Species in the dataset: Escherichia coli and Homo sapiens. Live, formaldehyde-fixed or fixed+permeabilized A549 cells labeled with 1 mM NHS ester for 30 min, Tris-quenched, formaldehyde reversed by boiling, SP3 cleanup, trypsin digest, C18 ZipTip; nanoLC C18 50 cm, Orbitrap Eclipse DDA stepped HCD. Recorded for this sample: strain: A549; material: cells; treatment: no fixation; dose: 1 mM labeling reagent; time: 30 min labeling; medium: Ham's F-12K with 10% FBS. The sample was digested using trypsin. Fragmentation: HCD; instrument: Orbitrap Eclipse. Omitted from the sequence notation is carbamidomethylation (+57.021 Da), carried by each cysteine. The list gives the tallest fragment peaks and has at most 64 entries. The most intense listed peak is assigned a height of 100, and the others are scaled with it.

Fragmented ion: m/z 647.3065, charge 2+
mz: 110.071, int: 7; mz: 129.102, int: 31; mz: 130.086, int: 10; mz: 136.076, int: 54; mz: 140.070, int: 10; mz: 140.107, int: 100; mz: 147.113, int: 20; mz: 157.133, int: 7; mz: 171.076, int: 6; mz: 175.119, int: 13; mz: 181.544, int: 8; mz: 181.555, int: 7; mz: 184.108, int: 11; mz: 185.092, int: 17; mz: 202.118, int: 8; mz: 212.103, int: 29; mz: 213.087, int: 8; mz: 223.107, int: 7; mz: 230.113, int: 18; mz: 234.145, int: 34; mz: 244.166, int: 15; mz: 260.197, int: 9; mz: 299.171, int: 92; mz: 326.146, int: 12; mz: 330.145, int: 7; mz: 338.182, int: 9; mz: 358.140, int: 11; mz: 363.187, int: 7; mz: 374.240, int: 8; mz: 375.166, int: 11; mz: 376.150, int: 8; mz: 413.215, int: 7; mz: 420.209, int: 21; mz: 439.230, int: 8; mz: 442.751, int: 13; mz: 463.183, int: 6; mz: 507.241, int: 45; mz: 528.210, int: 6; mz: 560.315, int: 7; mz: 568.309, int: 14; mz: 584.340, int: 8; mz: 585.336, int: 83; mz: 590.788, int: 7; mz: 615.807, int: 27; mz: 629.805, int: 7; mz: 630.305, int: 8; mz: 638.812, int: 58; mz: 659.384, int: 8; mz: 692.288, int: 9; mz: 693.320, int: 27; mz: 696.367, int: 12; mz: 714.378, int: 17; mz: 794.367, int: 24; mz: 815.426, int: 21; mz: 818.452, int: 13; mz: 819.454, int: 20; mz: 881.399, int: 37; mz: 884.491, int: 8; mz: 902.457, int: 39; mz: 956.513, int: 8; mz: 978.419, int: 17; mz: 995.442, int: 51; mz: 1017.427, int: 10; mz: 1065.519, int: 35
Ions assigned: nothing assigned
Best match: not identified